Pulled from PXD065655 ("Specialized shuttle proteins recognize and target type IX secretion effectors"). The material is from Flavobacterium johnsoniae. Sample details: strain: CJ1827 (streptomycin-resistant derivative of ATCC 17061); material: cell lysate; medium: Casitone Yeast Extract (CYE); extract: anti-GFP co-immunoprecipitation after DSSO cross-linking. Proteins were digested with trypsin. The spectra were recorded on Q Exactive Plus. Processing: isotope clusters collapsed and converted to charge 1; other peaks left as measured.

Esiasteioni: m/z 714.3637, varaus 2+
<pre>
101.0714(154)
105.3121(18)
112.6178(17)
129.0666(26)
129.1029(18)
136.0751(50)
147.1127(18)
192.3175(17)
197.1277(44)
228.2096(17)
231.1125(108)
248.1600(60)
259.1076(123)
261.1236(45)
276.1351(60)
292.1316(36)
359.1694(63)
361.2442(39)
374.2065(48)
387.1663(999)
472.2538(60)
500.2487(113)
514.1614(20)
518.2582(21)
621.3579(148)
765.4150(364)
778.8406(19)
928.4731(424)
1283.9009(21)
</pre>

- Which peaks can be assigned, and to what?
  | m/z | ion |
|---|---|
| 147.1127 | y1 +K |
| 248.1600 | y2 +T |
| 361.2442 | y3 +L |
| 621.3579 | y5 +PY |
| 765.4150 | y7 +GS |
| 928.4731 | y8 +Y |
| 259.1076 | b2 +(-17.03)-QF |
| 387.1663 | b3 +Q |
| 500.2487 | b4 +I |
| 129.1029 | y1-18 |
| 374.2065 | y7-18^2+ |
| 231.1125 | a2 |
| 359.1694 | a3 |
| 472.2538 | a4 |
| 261.1236 | int(PY) |
| 276.1351 | int(FQ) |
| 101.0714 | Q immonium |
| 136.0751 | Y immonium |

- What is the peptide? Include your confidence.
  (-17.03)-QFQIYGSPYLTK (0.99)

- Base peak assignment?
  That peak, m/z 387.1663, is b3: the first 3 residues (QFQ), charge 1+.

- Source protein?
  Uncharacterized conserved protein YbbC, DUF1343 family (SAMN05444388_102378, A0A1M5J472), residues 285 to 296; number of other genes with the same peptide: 1.

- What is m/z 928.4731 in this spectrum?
  m/z 928.4731 is y8: the last 8 residues (YGSPYLTK), charge 1+.

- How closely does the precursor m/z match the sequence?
  Referenced to the computed m/z of 714.3639, the error is -0.3 ppm.